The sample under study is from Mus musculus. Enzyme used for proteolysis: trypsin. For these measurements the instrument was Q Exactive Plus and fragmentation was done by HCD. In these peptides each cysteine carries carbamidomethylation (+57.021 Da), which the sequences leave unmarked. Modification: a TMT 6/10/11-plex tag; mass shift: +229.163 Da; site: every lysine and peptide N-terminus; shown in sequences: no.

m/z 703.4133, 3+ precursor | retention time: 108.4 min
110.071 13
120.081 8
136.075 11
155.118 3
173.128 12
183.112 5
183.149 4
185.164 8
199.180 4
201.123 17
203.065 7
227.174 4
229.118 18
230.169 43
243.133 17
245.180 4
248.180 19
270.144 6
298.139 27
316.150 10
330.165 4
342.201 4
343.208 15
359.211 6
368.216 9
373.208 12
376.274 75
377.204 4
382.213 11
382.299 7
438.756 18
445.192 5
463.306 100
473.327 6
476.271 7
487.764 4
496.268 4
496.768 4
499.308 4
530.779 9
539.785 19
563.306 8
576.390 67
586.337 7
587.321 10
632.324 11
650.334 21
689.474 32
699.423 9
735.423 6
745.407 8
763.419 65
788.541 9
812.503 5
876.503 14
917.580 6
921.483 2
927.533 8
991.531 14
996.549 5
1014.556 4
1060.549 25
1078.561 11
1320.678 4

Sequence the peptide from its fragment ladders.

A neutral mass of 2107.218 Da follows from the precursor at m/z 703.4133 with charge 3+.

In the y series, reading runs from the C-terminus and begins at water plus a proton (19.018):
y1 376.274: +357.256 = K(+229.16)
y2 463.306: +87.032 = S
y3 576.390: +113.084 = L/I
y4 689.474: +113.084 = L/I
y5 788.541: +99.067 = V
y6 917.580: +129.039 = E
From: last y ion; to: whole peptide (MH+); difference: 1190.65 = an open gap

b ions in order from the N-terminus, measured from a proton (1.007):
b1 377.204: +376.197 = M(+15.99) with the terminal +229.16
b2 476.271: +99.067 = V
b3 563.306: +87.035 = S
b4 650.334: +87.028 = S
b5 763.419: +113.085 = L/I
b6 876.503: +113.084 = L/I
b7 991.531: +115.028 = D
b8 1078.561: +87.030 = S
b10 1320.678: +242.117 = a gap that could be E + L/I, or N + Q

b 1078.561 plus y 917.580 differs from the neutral mass plus two protons by 113.09 = L/I

Spectrum assigned to M[Oxidation]VSSIIDSLEVILSK (calc. 2107.222 Da). Caveat: nothing in these steps tells L from I.

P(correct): 99%
Annotated peaks:
- y(1)+, 376.274
- y(2)+, 463.306
- y(3)+, 576.390
- y(4)+, 689.474
- y(5)+, 788.541
- y(6)+, 917.580
- b(1)+, 377.204
- b(2)+, 476.271
- b(3)+, 563.306
- b(4)+, 650.334
- b(5)+, 763.419
- b(6)+, 876.503
- b(7)+, 991.531
- b(8)+, 1078.561
- b(10)+, 1320.678
- b(3)-CH4SO+, 499.308
- b(4)-CH4SO+, 586.337
- b(4)-H2O+, 632.324
- b(5)-CH4SO+, 699.423
- b(5)-H2O+, 745.407
- b(6)-CH4SO+, 812.503
- b(7)-CH4SO+, 927.533
- b(8)-H2O+, 1060.549
- a(5)+, 735.423
- internal-SI-CO, 173.128
- internal-SI-H2O, 183.112
- internal-II-CO, 199.180
- internal-SI, 201.123
- internal-DS, 203.065
- internal-II, 227.174
- internal-ID, 229.118
- internal-LE, 243.133
- internal-IDS-H2O, 298.139
- internal-IDS, 316.150
- internal-SLE, 330.165
- internal-IID, 342.201
- internal-DSLE, 445.192
- intact tag, 230.169